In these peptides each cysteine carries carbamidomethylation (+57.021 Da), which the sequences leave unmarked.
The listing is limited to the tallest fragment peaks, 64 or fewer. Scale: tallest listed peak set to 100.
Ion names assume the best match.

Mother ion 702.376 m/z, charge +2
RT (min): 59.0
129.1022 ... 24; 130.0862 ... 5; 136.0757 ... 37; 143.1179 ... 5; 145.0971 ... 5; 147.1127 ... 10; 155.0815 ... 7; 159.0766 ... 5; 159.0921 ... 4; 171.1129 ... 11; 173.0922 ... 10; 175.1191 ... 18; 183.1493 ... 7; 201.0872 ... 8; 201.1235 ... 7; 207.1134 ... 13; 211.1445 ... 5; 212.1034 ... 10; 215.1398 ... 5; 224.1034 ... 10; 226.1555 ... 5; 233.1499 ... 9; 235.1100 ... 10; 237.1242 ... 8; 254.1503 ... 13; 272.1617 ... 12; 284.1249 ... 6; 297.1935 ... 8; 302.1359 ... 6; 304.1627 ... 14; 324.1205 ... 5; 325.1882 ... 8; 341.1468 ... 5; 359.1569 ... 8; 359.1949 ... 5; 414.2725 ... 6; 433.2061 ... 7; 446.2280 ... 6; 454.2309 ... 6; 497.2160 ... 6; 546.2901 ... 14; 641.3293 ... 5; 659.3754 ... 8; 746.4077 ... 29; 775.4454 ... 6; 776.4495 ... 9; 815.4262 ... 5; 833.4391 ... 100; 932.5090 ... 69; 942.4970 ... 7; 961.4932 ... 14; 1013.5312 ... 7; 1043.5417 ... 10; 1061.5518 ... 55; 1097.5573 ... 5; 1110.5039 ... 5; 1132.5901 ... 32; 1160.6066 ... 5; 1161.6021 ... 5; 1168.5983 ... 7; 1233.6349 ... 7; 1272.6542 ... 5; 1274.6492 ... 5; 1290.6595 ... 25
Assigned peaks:
175.1191	y1 +R
304.1627	y2 +E
433.2061	y3 +E
546.2901	y4 +L
659.3754	y5 +I
746.4077	y6 +S
833.4391	y7 +S
932.5090	y8 +V
1061.5518	y9 +E
1132.5901	y10 +A
1233.6349	y11 +T
1290.6595	y12 +G
171.1129	b2 +IG
272.1617	b3 +T
815.4262	y7-H2O
1043.5417	y9-H2O
1272.6542	y12-H2O
254.1503	b3-H2O
325.1882	b4-H2O
454.2309	b5-H2O
143.1179	a2
145.0971	int TA-CO
155.0815	int TA-H2O
159.0766	int GT
173.0922	int TA
201.0872	int AE
201.1235	int SI
284.1249	int TAE-H2O
302.1359	int TAE
359.1569	int GTAE
Proposed sequence: IGTAEVSSILEER (firm)
Modified residues: none
Molecular formula: C59H102N16O23
Theoretical neutral mass: 1402.7304 Da
Explained intensity: 65%
Cleavages seen: 12 of 12
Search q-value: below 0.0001
Organism: Zalophus californianus
Order not fixed by the main ion series: none

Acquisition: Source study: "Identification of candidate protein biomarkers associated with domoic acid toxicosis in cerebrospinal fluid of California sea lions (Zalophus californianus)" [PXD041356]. Species sampled: Zalophus californianus. The sample: material: cerebrospinal fluid; setting: stranded animals in rehabilitation, collected post-mortem. Proteins were proteolysed with trypsin. Acquired on Orbitrap Fusion Lumos.